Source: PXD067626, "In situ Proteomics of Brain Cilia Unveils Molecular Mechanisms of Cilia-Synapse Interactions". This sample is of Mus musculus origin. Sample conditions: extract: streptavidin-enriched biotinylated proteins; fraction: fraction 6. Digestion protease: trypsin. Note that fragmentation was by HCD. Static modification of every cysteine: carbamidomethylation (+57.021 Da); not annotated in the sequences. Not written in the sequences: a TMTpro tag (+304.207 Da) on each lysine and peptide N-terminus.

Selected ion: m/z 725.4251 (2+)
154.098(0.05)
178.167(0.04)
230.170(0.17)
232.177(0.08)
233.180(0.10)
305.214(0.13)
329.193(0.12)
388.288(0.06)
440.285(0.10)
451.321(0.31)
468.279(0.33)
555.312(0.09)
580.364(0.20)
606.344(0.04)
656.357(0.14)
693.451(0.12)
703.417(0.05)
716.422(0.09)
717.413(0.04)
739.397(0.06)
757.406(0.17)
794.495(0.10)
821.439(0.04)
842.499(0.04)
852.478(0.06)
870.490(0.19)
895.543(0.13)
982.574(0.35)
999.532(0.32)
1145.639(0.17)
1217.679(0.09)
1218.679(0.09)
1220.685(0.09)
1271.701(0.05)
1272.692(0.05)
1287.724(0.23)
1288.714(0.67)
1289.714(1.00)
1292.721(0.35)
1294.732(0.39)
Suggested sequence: YSTTLEK
Est. probability: 99%
Alternative assignments: none found
Modified residues: only the fixed ones | Formula: C53[13C]14H110N10[15N]4O20 | Mass error: -1.1 ppm | Intensity explained: 42% | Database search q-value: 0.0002 | From protein: Spliceosome associated factor 3, U4/U6 recycling protein (Sart3, Q9JLI8) | Protein positions: 794-800 | Measured neutral mass: 1448.836 Da | Order taken from the database: none
Identified fragments: 305.214 = tag ion | 440.285 = a1 | 451.321 = y1 | 468.279 = b1 | 555.312 = b2 | 580.364 = y2 | 656.357 = b3 | 693.451 = y3 | 716.422 = prec-H2O²⁺ | 739.397 = b4-H2O | 757.406 = b4 | 794.495 = y4 | 842.499 = a5 | 852.478 = b5-H2O | 870.490 = b5 | 895.543 = y5 | 982.574 = y6 | 999.532 = b6